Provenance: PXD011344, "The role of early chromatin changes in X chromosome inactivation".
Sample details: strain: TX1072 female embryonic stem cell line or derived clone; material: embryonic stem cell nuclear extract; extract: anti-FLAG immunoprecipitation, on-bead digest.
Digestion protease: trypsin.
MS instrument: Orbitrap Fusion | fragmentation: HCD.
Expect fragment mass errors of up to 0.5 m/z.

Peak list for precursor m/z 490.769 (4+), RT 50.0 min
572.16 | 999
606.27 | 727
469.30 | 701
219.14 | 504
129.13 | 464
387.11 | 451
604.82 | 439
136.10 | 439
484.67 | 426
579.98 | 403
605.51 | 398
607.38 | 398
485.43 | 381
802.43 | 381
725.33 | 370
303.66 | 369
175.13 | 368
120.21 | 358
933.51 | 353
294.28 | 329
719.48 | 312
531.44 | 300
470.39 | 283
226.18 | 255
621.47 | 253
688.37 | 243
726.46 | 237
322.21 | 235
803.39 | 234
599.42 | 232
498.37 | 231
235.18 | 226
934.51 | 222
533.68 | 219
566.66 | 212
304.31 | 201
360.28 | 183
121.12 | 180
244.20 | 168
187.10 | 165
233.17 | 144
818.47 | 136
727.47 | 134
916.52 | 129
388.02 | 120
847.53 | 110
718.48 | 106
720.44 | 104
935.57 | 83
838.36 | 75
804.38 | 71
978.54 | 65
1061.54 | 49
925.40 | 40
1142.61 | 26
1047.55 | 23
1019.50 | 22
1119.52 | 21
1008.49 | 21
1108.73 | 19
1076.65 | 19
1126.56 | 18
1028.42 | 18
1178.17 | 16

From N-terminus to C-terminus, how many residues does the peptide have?
It contains 16 residues.

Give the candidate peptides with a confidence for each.
1. FVDRVANPKDVIHFFR (99%)

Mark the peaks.
175.13 is y1 +R | 322.21 is y2 +F | 469.30 is y3 +F | 235.18 is y3^2 | 606.27 is y4 +H | 303.66 is y4^2 | 719.48 is y5 +I | 360.28 is y5^2 | 818.47 is y6 +V | 933.51 is y7 +D | 1061.54 is y8 +K | 531.44 is y8^2 | 579.98 is y9^2 +P | 387.11 is y9^3 | 533.68 is y13^3 | 688.37 is b6 | 802.43 is b7 +N | 1142.61 is b10 +PKD | 621.47 is b11^2 +V | 916.52 is y7-NH3 | 219.14 is a2 | 572.16 is b10^2 or y14^3 | 120.21 is F immonium | 470.39 is y3 iso1 | 720.44 is y5 iso1 | 803.39 is b7 iso1 | 934.51 is y7 iso1

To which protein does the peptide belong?
Double-strand break repair protein MRE11 (Mre11, Q61216), residues 385 to 400.

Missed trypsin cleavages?
Yes; the enzyme missed 2, after R4 and K9.